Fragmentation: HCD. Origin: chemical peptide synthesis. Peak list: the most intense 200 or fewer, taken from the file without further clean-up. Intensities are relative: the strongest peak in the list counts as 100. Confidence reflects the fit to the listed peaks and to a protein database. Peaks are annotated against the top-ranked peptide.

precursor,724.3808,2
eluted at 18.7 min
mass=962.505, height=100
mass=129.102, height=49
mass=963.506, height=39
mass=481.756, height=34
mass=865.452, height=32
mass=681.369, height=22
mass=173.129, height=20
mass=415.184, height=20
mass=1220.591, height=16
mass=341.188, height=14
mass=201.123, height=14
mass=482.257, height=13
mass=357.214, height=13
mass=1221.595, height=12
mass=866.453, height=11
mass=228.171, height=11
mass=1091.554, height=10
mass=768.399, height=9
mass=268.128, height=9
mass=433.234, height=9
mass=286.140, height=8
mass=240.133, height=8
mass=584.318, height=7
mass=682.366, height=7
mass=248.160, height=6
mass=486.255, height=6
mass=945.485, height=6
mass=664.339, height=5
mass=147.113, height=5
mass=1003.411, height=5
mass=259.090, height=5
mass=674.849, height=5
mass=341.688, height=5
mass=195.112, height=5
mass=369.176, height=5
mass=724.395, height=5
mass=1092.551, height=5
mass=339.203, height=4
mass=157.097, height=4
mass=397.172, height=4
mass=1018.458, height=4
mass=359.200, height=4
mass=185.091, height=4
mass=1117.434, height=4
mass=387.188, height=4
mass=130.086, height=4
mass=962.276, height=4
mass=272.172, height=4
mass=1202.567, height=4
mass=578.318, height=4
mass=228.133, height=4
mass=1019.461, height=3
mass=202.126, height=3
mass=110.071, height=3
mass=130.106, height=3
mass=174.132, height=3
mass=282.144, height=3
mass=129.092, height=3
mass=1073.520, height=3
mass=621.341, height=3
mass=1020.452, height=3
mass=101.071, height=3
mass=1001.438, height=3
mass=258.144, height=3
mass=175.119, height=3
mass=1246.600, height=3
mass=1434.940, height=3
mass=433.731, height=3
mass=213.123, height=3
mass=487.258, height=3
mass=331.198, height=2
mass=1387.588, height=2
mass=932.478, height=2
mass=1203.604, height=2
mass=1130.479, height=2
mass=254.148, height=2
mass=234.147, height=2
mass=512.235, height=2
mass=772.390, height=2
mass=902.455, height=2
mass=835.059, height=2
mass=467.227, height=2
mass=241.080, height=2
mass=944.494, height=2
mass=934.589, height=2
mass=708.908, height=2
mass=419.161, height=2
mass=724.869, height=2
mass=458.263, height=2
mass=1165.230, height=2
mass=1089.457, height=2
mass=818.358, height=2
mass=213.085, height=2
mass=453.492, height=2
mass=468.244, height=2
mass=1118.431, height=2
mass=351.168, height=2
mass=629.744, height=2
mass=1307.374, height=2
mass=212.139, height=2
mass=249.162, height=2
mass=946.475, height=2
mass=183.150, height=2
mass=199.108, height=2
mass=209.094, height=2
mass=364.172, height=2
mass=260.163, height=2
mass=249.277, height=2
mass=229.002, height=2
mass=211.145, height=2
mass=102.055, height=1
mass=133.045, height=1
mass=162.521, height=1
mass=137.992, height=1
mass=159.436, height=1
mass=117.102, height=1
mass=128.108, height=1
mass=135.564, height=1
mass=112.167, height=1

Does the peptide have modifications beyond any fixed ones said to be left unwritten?
None.

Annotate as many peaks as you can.
y1+ +R at 175.12, y2+ +P at 272.17, y3+ +S at 359.20, y5+ +PQ at 584.32, y6+ +P at 681.37, y6++ at 341.19, y7+ +S at 768.40, y8+ +P at 865.45, y8++ at 433.23, y9+ +P at 962.51, y9++ at 481.76, y10+ +E at 1091.55, y11+ +E at 1220.59, y12++ +K at 674.85, b2+ +VK at 228.17, b3+ +E at 357.21, b4+ +E at 486.26, y6-NH3+ at 664.34, y9-H2O+ at 944.49, y9-NH3+ at 945.49, y11-H2O+ at 1202.57, b2-NH3+ at 211.15, b3-H2O+ at 339.20, b4-H2O+ at 468.24, a4+ at 458.26, int. PS-CO at 157.10, int. PS at 185.09, int. PP at 195.11, int. KE-H2O at 240.13, int. EE-H2O at 241.08, int. KE at 258.14, int. EE at 259.09, int. PPS at 282.14, int. KEE-H2O at 369.18, int. KEE at 387.19, Imm-Q at 101.07, Imm-E at 102.06, y6++ isotope at 341.69, y8++ isotope at 433.73, y9++ isotope at 482.26, b4+ isotope at 487.26, y6+ isotope at 682.37, y8+ isotope at 866.45, y9+ isotope at 963.51, y10+ isotope at 1092.55, y11+ isotope at 1221.60

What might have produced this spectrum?
  VKEEPPSPPQSPR (prob. 99%)